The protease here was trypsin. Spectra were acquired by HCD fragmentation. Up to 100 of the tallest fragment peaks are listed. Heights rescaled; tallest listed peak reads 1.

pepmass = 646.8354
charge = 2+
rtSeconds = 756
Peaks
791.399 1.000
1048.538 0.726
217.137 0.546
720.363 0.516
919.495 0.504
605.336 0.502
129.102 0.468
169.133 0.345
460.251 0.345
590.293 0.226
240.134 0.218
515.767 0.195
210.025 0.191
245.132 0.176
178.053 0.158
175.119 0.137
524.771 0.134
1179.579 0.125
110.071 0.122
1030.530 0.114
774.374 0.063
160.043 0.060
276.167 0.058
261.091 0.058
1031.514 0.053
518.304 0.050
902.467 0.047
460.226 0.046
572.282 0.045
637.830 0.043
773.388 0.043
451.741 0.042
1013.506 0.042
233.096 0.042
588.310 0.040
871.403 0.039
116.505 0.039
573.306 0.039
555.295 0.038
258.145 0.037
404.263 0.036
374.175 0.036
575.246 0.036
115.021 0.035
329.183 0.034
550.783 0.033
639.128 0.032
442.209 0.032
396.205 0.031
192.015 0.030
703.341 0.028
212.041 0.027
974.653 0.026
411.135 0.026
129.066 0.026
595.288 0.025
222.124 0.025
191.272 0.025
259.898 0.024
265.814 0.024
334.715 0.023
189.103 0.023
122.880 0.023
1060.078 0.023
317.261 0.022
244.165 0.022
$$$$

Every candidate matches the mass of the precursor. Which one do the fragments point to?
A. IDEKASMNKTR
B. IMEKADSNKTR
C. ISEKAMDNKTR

Option B. Compare the matched b and y ions: 6 for A, 17 for B and 6 for C.

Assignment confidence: 99%
Peak labels: y1 = 175.119, y2 = 276.167, y3 = 404.263, y4 = 518.304, y5 = 605.336, y6 = 720.363, y7 = 791.399, y7++ = 396.205, y8 = 919.495, y8++ = 460.251, y9 = 1048.538, y9++ = 524.771, y10 = 1179.579, y10++ = 590.293, b2 = 245.132, b3 = 374.175, b5 = 573.306, y5-NH3 = 588.310, y6-NH3 = 703.341, y7-H2O = 773.388, y7-NH3 = 774.374, y8-NH3 = 902.467, y8-NH3++ = 451.741, y9-H2O = 1030.530, y9-NH3 = 1031.514, y9-H2O++ = 515.767, b5-H2O = 555.295, b8-H2O = 871.403, a2 = 217.137, p-H2O++ = 637.830, internal-ME-CO = 233.096, internal-EK-H2O = 240.134, internal-EK = 258.145, internal-ME = 261.091, internal-EKA = 329.183